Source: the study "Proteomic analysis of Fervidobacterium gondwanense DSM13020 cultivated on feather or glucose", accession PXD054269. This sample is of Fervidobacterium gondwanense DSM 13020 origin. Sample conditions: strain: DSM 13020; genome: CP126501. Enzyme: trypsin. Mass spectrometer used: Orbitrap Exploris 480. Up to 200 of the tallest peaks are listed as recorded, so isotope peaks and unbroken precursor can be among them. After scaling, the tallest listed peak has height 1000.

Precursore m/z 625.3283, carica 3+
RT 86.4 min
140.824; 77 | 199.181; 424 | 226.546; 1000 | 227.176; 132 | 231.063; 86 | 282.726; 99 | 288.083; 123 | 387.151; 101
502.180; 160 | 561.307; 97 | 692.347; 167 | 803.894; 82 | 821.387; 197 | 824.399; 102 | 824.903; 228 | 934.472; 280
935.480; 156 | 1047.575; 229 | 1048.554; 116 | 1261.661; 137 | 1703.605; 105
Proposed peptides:
* LLDDGVDVLLEMSGNRK	probable
Chemical formula: C79H136N22O28S
Explained intensity: 47%
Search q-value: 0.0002
Protein's organism: Fervidobacterium gondwanense
Order not shown by the fragments: D3-V6, D7-L9, S13-K17
Marked peaks: 561.307 (y5) | 692.347 (y6 +M) | 821.387 (y7 +E) | 934.472 (y8 +L) | 1261.661 (y11 +DVL) | 824.399 (y15++) | 227.176 (b2 +LL) | 199.181 (a2) | 288.083 (internal DDG) | 387.151 (internal DDGV) | 935.480 (y8 M+1)